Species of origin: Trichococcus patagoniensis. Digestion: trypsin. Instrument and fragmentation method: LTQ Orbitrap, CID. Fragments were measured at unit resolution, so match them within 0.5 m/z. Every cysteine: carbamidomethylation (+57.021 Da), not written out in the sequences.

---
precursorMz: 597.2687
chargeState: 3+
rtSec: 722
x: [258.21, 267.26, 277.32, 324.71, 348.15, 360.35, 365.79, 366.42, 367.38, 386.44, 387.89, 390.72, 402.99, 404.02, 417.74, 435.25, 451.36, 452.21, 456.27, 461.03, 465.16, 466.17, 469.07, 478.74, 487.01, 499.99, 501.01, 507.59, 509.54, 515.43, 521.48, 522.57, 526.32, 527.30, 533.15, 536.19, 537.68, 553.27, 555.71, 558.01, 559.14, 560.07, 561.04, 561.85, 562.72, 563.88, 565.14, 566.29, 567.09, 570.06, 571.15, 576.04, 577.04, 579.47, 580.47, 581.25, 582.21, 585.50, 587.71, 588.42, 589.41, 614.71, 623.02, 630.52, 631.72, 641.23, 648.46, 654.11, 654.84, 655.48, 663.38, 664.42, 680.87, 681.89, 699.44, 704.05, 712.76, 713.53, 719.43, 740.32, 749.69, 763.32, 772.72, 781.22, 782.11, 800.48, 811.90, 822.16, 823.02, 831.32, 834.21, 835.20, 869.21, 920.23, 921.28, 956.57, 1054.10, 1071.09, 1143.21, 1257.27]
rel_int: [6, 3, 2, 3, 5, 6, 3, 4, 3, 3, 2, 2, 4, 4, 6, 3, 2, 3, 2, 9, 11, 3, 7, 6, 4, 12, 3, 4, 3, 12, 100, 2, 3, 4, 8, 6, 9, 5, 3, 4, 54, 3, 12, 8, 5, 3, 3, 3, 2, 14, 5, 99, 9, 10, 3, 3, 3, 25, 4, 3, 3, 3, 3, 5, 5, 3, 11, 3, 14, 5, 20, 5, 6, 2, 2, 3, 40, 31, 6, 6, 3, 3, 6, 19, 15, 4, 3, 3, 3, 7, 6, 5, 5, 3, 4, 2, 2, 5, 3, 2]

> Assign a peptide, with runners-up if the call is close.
{"DLHVQM[Oxidation]ESDADERTK": 0.90}

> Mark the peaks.
y4 at 533.15 | y5 +D at 648.46 | y6 +A at 719.43 | y8 +SD at 921.28 | y8++ at 461.03 | y11++ +QM[Oxidation]E at 663.38 | y12++ +V at 712.76 | y13++ +H at 781.22 | y13+++ at 521.48 | y14+++ +L at 559.14 | b4 at 465.16 | b6 +QM[Oxidation] at 740.32 | b7 +E at 869.21 | b4 isotope at 466.17

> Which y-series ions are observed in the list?
y4, y5, y6, y8, y11, y12, y13 and y14.